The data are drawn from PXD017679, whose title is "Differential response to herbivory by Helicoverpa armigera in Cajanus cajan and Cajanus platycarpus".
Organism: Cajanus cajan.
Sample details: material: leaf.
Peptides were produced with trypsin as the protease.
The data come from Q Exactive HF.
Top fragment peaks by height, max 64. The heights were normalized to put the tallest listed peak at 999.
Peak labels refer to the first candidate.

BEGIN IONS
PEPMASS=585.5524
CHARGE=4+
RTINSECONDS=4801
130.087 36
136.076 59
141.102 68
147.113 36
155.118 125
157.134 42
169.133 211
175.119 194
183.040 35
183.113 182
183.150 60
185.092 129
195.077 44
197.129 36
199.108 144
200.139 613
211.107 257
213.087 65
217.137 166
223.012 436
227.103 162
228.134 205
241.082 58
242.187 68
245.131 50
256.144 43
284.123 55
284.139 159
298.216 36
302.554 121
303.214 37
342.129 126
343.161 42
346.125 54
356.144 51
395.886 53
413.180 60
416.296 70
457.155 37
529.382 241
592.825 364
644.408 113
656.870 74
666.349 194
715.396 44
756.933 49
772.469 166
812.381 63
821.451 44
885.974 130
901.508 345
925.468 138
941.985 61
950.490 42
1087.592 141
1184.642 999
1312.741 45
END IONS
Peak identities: 175.119 y1, 303.214 y2, 416.296 y3, 529.382 y4, 644.408 y5, 772.469 y6, 901.508 y7, 1087.592 y8, 1184.642 y9, 592.825 y9^2, 1312.741 y10, 656.870 y10^2, 756.933 y12^2, 821.451 y13^2, 885.974 y14^2, 950.490 y15^2, 666.349 y16^3, 228.134 b2, 343.161 b3, 941.985 y15-NH3^2, 211.107 b2-NH3, 200.139 a2, 185.092 int. DP-CO, 199.108 int. PE-CO, 213.087 int. DP, 227.103 int. PE, 242.187 int. LK, 256.144 int. PW-CO, 284.139 int. PW, 342.129 int. DPE, 346.125 int. EES, 356.144 int. PEE, 413.180 int. PWE
Proposed sequence: NLDPEEESLKPWEQDLLKR - very high, 99%
Elemental formula: C103H163N27O35
Monoisotopic mass: 2338.1805 Da
Mass error: +0.0 ppm
Matched intensity: 71%